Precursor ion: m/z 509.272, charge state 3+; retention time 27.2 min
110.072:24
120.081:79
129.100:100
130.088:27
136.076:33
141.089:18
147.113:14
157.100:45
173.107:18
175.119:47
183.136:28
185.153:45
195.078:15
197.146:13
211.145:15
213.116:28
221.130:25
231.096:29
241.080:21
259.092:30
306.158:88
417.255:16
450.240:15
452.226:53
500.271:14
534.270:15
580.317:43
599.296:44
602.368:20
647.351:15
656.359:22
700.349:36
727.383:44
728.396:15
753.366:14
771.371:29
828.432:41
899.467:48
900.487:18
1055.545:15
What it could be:
  EEIVGVATFYNRK (prob. 99%)
Formula: C69H108N18O21
Theoretical neutral mass: 1524.7936 Da
Explained intensity: 36%
Order not fixed by the main ion series: I3-V4, G5-V6, N11-R12
Assignments: 120.081 [imm F], 130.088 [y1-NH3], 136.076 [imm Y], 147.113 [y1], 231.096 [a2], 241.080 [b2-H2O], 259.092 [b2], 417.255 [y3], 450.240 [y7 2+], 580.317 [y4], 727.383 [y5], 828.432 [y6], 899.467 [y7], 1055.545 [y9]

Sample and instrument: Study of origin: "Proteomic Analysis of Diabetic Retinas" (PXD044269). The sample was obtained from Mus musculus. Sample conditions: strain: C57BL/6J; material: retina; extract: global proteome (no glycan enrichment). Proteins were proteolysed with trypsin. Data acquired on LTQ Orbitrap Velos.